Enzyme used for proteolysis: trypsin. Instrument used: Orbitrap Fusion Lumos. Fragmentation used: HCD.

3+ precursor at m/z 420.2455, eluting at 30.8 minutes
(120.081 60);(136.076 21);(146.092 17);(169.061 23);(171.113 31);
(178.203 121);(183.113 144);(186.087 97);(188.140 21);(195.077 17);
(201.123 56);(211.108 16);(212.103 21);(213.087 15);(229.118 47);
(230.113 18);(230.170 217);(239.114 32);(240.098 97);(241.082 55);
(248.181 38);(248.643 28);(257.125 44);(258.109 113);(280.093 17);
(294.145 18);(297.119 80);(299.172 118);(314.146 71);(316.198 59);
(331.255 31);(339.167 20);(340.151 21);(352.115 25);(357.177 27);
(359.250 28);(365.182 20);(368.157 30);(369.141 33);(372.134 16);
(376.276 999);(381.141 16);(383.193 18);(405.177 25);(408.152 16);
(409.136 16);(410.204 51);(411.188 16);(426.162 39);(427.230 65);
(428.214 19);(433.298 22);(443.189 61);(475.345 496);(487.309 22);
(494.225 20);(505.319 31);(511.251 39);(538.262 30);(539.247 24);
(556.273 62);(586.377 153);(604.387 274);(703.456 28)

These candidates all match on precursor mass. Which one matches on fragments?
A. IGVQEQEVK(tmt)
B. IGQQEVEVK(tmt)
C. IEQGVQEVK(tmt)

B (IGQQEVEVK(tmt)).

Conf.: 99%
Fragment annotation: 171.113 b2 | 186.087 int. GQ | 201.123 int. EV-CO | 211.108 int. EV-H2O | 229.118 int. EV | 230.113 int. QE-CO | 230.170 cleaved tag | 240.098 int. QE-H2O | 257.125 int. QQ | 258.109 int. QE | 299.172 b3 | 314.146 int. GQQ | 339.167 int. QEV-H2O | 357.177 int. QEV | 359.250 y1-NH3 | 376.276 y1 | 410.204 b4-NH3 | 427.230 b4 | 443.189 int. GQQE | 475.345 y2 | 538.262 b5-H2O | 539.247 b5-NH3 | 556.273 b5 | 586.377 y3-H2O | 604.387 y3 | 703.456 y4